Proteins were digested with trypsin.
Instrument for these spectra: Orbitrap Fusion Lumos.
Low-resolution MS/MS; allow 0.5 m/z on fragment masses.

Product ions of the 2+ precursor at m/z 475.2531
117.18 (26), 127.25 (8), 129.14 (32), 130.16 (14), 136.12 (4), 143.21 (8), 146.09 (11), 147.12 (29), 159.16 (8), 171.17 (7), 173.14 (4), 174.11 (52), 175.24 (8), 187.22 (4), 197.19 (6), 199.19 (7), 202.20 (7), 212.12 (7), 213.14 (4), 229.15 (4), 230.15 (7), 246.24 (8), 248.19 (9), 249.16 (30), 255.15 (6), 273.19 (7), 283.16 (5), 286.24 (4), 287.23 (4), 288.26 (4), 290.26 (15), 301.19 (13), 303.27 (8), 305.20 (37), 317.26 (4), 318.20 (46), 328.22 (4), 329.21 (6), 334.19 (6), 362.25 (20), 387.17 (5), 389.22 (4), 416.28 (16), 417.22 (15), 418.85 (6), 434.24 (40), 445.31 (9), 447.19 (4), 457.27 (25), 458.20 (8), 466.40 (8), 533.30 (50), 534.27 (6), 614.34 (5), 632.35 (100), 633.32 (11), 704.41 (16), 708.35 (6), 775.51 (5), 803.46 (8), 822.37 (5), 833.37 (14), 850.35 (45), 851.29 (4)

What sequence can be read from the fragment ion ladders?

The precursor has m/z 475.2531 and charge 2+, which gives a neutral mass of 948.492 Da.

Reading the y ions from the C-terminus, with water plus a proton (19.018) as the start:
y1 147.12: +128.10 = K/Q
y2 248.19: +101.07 = T
y3 305.20: +57.01 = G
y4 434.24: +129.04 = E
y5 533.30: +99.06 = V
y6 632.35: +99.05 = V
y 850.35: +218.00 = a gap, perhaps A + F, or A + M(+15.99), or M + S
Whole peptide (MH+) minus the last y ion: 99.15 = V

Beginning at a proton (1.007), read the b ions from the N-terminus:
b2 318.20: +317.19 = a gap, perhaps M + W
b 803.46: +485.26 = an unread stretch
MH+ less water exceeds the last b ion by 128.03, corresponding to K/Q

Result: V{218.00}VVEGT(K/Q), incomplete where a mass is shown.

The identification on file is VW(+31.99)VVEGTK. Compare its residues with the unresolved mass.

218.00 = W(+31.99) (calculated 218.069)
The peptide's calculated mass is 948.492 Da.

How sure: strong, 90%
Annotated peaks:
129.14 → y1-18
147.12 → y1
230.15 → y2-18
248.19 → y2
287.23 → y3-18
290.26 → a2
305.20 → y3
318.20 → b2
389.22 → a3
416.28 → y4-18
434.24 → y4
466.40 → precursor-18^2+
533.30 → y5
534.27 → y5 iso1
614.34 → y6-18
632.35 → y6
633.32 → y6 iso1
803.46 → b7
833.37 → y7-17
850.35 → y7
851.29 → y7 iso1